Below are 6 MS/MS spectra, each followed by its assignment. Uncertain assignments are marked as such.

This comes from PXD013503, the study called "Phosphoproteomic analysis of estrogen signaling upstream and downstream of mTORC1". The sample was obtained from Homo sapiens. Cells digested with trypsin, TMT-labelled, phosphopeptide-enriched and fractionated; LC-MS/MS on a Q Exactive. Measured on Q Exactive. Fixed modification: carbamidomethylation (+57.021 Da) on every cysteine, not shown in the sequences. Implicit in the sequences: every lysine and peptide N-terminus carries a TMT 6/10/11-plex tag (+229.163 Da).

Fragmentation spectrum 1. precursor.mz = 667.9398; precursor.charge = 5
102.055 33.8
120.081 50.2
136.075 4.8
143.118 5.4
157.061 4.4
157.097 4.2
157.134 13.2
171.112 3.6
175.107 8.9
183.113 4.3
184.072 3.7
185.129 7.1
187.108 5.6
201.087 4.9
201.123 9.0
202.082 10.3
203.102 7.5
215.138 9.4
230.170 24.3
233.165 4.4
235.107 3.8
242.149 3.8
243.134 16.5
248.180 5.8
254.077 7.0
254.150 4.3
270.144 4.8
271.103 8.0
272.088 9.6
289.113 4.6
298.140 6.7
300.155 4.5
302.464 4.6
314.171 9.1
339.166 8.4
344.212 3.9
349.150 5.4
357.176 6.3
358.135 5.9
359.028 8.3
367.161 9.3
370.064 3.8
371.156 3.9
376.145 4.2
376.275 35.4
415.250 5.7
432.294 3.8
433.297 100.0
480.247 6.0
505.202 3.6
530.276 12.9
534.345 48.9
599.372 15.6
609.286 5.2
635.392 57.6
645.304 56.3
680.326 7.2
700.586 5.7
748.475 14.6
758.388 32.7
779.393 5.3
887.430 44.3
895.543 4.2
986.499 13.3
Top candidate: no peptide assigned

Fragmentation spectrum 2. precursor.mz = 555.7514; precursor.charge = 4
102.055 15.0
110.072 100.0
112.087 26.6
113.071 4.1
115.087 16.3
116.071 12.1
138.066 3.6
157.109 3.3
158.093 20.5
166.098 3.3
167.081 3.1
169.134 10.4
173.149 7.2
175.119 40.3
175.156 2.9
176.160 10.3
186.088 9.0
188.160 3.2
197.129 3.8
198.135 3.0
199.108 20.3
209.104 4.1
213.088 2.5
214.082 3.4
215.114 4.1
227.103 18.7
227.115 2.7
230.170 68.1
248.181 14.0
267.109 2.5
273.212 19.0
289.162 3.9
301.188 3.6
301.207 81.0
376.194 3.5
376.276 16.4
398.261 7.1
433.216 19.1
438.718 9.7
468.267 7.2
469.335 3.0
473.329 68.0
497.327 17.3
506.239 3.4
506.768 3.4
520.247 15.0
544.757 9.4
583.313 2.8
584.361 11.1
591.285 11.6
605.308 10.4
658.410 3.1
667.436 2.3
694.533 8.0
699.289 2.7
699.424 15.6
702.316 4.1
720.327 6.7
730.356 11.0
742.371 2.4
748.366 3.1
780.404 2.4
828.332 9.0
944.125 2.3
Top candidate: no reliable match

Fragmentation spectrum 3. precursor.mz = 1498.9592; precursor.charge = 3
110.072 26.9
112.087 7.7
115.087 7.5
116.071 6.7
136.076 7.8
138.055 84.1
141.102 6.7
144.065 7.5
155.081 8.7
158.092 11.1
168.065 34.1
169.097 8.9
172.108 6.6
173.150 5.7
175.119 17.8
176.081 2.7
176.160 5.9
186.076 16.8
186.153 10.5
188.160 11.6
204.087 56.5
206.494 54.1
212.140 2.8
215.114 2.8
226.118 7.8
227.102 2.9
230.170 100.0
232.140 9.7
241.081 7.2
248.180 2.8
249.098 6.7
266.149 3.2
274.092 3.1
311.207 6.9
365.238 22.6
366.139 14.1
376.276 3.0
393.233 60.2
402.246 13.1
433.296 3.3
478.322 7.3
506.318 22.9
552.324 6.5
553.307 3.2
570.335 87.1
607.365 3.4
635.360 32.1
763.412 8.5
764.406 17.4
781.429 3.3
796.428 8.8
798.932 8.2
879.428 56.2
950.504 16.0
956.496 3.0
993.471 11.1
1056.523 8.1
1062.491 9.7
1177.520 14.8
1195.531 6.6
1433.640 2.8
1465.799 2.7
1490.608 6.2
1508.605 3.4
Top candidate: unknown

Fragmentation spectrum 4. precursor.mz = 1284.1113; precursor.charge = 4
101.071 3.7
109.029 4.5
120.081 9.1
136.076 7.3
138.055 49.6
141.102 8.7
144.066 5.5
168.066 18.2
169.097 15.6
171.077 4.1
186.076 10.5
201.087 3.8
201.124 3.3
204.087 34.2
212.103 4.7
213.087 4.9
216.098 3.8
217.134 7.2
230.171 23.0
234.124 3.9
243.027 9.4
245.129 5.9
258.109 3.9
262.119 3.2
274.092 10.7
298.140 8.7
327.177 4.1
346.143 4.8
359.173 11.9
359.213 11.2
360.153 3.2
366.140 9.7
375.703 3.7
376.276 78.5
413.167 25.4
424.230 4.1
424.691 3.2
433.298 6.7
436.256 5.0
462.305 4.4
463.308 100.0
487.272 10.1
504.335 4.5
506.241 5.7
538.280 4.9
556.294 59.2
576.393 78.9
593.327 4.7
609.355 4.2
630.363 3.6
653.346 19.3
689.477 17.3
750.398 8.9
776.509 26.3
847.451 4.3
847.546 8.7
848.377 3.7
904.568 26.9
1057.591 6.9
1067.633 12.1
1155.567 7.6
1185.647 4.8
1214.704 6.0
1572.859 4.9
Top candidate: no confident match

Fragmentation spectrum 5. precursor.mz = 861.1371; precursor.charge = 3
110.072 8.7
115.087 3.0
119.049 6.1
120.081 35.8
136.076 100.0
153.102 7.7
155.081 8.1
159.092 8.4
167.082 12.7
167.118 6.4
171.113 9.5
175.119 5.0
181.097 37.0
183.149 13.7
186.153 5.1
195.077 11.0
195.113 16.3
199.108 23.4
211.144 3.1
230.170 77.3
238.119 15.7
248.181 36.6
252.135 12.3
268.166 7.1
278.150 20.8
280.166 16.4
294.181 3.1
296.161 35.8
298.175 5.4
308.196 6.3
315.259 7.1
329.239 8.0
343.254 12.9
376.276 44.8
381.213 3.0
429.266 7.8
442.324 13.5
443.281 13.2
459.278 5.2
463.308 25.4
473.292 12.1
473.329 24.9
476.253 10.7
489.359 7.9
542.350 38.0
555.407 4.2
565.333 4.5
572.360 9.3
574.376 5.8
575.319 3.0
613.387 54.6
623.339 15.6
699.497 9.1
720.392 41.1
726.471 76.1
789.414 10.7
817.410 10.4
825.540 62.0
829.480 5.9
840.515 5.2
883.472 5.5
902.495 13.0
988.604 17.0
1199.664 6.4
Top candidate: unassigned

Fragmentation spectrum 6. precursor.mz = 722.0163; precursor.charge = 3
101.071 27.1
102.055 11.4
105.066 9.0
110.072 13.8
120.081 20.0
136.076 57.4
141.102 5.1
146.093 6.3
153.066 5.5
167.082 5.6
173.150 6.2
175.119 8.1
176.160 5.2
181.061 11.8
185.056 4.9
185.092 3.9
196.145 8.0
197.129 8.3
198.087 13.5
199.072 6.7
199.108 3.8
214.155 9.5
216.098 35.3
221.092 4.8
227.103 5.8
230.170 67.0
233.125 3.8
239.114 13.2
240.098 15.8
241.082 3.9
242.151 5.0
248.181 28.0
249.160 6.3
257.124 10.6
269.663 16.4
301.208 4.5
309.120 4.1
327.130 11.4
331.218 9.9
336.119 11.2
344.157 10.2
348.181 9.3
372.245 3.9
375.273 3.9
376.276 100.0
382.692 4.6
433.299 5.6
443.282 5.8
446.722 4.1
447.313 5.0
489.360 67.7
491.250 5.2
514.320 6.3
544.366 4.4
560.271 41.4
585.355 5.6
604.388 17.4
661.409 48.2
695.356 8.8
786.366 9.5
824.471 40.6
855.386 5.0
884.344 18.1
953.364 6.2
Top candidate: TCS(+79.97)PESQQIYGDIK - firm, 99%
Share of listed intensity explained: 67%; Bonds covered: 8 of 13; Protein match: FLYWCH-type zinc finger-containing protein 1 (FLYWCH1, Q4VC44)
Peak labels:
376.276: y1
489.360: y2
604.388: y3
661.409: y4
824.471: y5
331.218: b1
491.250: b2
884.344: b5
560.271: b3-H3PO4
786.366: b5-H3PO4
953.364: b6-H2O
198.087: SQ-H2O internal
199.108: PE-CO internal
214.155: QI-CO internal
216.098: SQ internal
221.092: YG internal
227.103: PE internal
242.151: QI internal
257.124: QQ internal
336.119: YGD internal
344.157: SQQ internal
101.071: Q immonium
102.055: E immonium
136.076: Y immonium
230.170: whole tag